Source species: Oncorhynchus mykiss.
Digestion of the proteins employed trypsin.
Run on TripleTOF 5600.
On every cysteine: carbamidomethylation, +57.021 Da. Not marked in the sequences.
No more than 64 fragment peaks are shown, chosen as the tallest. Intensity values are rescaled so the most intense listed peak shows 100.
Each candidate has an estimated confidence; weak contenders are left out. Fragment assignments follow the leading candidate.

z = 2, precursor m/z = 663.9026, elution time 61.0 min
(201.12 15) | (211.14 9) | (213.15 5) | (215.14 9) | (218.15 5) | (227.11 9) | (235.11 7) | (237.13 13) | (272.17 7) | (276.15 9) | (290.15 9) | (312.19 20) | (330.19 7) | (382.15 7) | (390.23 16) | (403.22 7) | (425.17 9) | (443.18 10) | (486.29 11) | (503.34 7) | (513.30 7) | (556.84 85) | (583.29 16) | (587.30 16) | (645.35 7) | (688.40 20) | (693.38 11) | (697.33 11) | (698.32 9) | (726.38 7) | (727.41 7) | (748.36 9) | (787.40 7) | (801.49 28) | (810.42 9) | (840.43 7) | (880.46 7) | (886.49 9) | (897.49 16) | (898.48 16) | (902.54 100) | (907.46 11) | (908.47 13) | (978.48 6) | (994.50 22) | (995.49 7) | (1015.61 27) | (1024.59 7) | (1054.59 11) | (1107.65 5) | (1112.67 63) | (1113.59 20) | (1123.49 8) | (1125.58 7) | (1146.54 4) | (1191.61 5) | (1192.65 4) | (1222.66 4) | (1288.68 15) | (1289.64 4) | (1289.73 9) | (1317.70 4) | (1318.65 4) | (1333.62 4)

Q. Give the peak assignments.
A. y2 (218.15); y4 (390.23); y7 (688.40); y8 (801.49); y9 (902.54); y10 (1015.61); y11 (1112.67); y11^2 (556.84); b2 (215.14); b3 (312.19); y2-17 (201.12); y5-17 (486.29); PI internal (211.14)

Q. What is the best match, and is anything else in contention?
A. LTPITLNAITAAK
Certainty: almost certain

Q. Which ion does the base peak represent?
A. The signal at m/z 902.54 is annotated y9: the last 9 residues (TLNAITAAK), charge 1+.

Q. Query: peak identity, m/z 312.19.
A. What appears at m/z 312.19 is b3, namely the first 3 residues (LTP), charge 1+.

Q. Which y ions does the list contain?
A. y2, y4, y7, y8, y9, y10 and y11.